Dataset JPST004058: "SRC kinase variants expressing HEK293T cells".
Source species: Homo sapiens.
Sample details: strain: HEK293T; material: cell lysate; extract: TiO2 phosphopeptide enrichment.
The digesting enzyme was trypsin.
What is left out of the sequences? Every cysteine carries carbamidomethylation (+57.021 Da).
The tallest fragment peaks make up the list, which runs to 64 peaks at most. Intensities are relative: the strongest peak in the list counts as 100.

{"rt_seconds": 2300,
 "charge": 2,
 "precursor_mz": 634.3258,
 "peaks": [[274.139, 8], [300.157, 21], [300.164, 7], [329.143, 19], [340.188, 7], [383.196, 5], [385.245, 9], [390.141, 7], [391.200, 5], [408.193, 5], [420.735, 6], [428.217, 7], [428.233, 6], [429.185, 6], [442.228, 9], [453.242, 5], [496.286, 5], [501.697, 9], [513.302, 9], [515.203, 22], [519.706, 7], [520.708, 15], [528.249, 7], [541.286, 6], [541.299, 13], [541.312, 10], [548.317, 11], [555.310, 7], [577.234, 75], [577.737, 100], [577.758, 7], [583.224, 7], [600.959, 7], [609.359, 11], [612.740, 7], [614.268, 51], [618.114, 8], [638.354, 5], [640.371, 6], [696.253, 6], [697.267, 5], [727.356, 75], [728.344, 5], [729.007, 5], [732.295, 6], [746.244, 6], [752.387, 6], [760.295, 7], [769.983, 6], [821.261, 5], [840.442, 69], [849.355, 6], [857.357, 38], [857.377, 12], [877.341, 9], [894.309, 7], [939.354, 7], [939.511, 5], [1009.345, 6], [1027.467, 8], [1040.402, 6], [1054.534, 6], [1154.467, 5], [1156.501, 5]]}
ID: VNDVLIVPY[Phospho]R
Match confidence: very high
Other candidates: none found
Modifications: phosphorylation on Y9; Formula: C55H91N14O18P; Calculated mass: 1266.6373 Da; Precursor error: -0.2 ppm; Explained intensity: 33%; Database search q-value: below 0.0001; Source protein: Zinc finger protein 638 (ZNF638, Q14966); Location: 703-712; Measured neutral mass: 1266.637 Da
Peak assignments:
329.143	b3
428.217	b4
442.228	internal-NDVL
513.302	a5
515.203	y3
541.299	b5
614.268	y4
727.356	y5
840.442	y6
939.511	y7
1054.534	y8